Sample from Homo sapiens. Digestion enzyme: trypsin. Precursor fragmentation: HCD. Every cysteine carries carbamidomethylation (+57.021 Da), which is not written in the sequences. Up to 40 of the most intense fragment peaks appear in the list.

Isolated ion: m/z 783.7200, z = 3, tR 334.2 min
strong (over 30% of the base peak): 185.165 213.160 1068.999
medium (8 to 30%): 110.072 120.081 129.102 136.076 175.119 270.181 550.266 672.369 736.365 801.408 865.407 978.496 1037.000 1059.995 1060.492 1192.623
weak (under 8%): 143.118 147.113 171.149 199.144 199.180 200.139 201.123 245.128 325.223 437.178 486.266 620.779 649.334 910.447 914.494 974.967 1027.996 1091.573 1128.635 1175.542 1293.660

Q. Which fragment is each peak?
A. 175.119 [y(1) +R] | 437.178 [y(3) +M(+15.99)D] | 550.266 [y(4) +L] | 649.334 [y(5) +V] | 736.365 [y(6) +S] | 865.407 [y(7) +E] | 978.496 [y(8) +I] | 1091.573 [y(9) +L] | 1192.623 [y(10) +T] | 1293.660 [y(11) +T] | 910.447 [y(16) 2+] | 974.967 [y(17) 2+ +E] | 1068.999 [y(19) 2+ +GM] | 213.160 [b(2) +LV] | 270.181 [b(3) +G] | 486.266 [y(4)-CH4SO] | 672.369 [y(6)-CH4SO] | 801.408 [y(7)-CH4SO] | 914.494 [y(8)-CH4SO] | 1037.000 [y(19)-CH4SO 2+] | 1059.995 [y(19)-H2O 2+] | 1060.492 [y(19)-NH3 2+] | 620.779 [b(12)-H2O 2+] | 185.165 [a(2)] | 110.072 [imm H]

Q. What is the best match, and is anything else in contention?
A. LVGMENTSSHTTLIESVLM(+15.99)DR, 99%

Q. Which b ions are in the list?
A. b2 and b3.

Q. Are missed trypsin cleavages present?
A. Missed cleavages: none.